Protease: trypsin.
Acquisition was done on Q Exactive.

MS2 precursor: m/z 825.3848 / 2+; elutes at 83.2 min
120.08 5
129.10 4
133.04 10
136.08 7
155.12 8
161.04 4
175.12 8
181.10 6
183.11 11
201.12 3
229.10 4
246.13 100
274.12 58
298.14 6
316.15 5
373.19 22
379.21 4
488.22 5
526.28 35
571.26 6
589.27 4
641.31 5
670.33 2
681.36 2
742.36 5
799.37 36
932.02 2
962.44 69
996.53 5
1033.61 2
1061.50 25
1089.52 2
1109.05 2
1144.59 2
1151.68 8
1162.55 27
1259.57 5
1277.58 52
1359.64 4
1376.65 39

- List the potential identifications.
  C(+57.02)LVDTVYGTDFGFR
Assignment confidence: 0.99
Alternative assignments: none close

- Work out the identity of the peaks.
  246.13 is a2 | 962.44 is y8 | 274.12 is b2 | 1277.58 is y11 | 1376.65 is y12 | 799.37 is y7 | 526.28 is y4 | 1162.55 is y10 | 1061.50 is y9 | 373.19 is b3 | 183.11 is internal-TV-H2O | 133.04 is a1 | 175.12 is y1 | 136.08 is Imm-Y | 298.14 is internal-VDT-H2O | 571.26 is b5-H2O | 120.08 is Imm-F | 1259.57 is y11-H2O | 641.31 is y5 | 488.22 is b4 | 742.36 is y6 | 316.15 is internal-VDT | 589.27 is b5 | 379.21 is y3 | 201.12 is internal-TV

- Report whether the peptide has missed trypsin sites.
  There are none.

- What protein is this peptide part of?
  Plastid lipid-associated protein/fibrillin conserved domain-containing protein (LOC101266439, A0A3Q7HRQ8), residues 125 to 138.